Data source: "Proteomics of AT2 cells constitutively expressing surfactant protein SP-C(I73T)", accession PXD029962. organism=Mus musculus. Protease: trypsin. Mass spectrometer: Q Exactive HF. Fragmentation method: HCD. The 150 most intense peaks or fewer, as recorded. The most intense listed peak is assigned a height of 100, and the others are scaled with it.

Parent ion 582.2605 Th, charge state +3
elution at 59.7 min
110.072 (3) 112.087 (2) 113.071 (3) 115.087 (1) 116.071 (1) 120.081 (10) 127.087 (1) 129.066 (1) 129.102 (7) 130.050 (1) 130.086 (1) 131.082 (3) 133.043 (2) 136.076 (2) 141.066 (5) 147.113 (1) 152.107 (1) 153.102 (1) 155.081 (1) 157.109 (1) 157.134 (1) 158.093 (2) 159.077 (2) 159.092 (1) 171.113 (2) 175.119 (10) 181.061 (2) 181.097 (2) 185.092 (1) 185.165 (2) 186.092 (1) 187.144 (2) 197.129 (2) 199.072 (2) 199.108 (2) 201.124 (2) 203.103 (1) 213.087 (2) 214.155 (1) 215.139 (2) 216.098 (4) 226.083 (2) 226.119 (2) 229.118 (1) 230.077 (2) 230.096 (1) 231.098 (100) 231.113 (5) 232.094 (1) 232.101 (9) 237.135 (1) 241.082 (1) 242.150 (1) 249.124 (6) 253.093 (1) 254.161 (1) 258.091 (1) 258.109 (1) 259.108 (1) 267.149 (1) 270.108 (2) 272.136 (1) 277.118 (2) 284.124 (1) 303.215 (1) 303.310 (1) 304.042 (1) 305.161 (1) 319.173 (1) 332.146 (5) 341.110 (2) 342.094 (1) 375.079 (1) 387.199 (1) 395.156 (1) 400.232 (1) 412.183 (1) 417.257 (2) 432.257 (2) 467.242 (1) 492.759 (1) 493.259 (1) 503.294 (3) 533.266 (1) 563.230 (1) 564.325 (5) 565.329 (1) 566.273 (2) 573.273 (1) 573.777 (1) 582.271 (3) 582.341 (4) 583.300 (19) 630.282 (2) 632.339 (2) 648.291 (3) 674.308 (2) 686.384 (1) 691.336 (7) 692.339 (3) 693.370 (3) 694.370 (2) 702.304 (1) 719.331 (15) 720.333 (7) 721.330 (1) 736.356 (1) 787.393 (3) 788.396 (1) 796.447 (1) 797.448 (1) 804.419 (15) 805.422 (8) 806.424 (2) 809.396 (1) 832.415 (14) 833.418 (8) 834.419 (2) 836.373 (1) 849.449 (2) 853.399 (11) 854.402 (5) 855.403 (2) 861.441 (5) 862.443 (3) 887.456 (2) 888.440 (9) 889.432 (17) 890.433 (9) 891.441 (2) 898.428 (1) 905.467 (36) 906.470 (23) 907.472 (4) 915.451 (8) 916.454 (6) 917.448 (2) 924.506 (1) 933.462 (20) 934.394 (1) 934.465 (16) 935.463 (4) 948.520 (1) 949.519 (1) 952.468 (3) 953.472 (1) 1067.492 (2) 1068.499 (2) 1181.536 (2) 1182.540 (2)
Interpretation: GTEFENDVC[Carbamidomethyl]EFNKR
Assignment confidence: 90%
Modifications: carbamidomethylation on C9
Chemical formula: C73H109N21O27S
Bonds covered: 10 of 13
Protein match: Dynein, axonemal, heavy chain 9 (Dnah9, B1AR51)
Species: Mus musculus
Observed mass: 1743.760 Da
Stretches of unproven order: G1-T2, E3-E5
Fragment matches: imm(R-NH3) 112.087, imm(F) 120.081, a2 131.082, imm(C(cam)) 133.043, b2-H2O 141.066, y1-H2O 157.109, y1-NH3 158.093, b2 159.077, y1 175.119, b3-H2O 270.108, y2 303.215, y3-NH3 400.232, y3 417.257, y4 564.325, y4+i 565.329, y5 693.370, y5+i 694.370, y6-NH3 836.373, y6 853.399, y6+i 854.402, y6+2i 855.403, y7 952.468, y7+i 953.472, y8 1067.492, y8+i 1068.499, y9 1181.536, y9+i 1182.540